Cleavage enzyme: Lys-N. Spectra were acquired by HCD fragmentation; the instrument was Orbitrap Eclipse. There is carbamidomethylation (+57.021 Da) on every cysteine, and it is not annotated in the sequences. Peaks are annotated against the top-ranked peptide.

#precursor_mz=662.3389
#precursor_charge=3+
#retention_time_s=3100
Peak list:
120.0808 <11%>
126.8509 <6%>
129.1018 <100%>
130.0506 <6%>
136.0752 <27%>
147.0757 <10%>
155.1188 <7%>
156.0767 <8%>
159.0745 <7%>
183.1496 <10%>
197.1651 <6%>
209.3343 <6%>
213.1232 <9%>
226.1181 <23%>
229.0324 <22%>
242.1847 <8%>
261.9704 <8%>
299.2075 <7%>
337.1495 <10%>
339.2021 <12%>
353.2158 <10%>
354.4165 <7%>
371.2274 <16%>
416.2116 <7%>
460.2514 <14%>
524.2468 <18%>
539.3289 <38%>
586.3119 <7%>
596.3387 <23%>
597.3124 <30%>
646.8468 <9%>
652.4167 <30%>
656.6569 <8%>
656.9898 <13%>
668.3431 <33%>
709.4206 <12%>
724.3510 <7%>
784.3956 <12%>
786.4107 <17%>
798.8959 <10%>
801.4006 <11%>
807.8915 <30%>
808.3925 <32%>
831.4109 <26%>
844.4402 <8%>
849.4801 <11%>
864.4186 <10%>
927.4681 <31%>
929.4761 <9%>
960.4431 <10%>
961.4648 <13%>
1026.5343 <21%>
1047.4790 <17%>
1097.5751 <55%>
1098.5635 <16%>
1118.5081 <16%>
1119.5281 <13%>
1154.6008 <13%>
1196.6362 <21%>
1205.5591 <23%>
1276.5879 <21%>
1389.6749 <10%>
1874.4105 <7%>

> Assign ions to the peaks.
136.0752 [imm(Y)], 242.1847 [b2], 339.2021 [internal PQI], 353.2158 [b3-H2O], 371.2274 [b3], 416.2116 [y7²⁺], 460.2514 [y4], 524.2468 [y9²⁺], 596.3387 [b5], 597.3124 [y5], 656.6569 [p-NH3³⁺], 656.9898 [p-NH3³⁺ isotope], 668.3431 [y6], 709.4206 [b6], 798.8959 [y15-H2O²⁺], 807.8915 [y15²⁺], 808.3925 [y15²⁺ isotope], 831.4109 [y7], 849.4801 [b8-H2O], 960.4431 [y8], 1047.4790 [y9], 1118.5081 [y10], 1154.6008 [b11], 1205.5591 [y11], 1276.5879 [y12], 1389.6749 [y13]

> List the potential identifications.
KLEPQIASASEYAHRGLD
Confidence: 99%
Other contenders: nothing close
Further peaks fit a co-eluting peptide: KVAVCDIPPRGL, charge 2, m/z 662.87; its peaks: 299.2075 [b3], 539.3289 [y5], 652.4167 [y6], 786.4107 [b7], 927.4681 [y8], 1026.5343 [y9], 1097.5751 [y10], 1196.6362 [y11]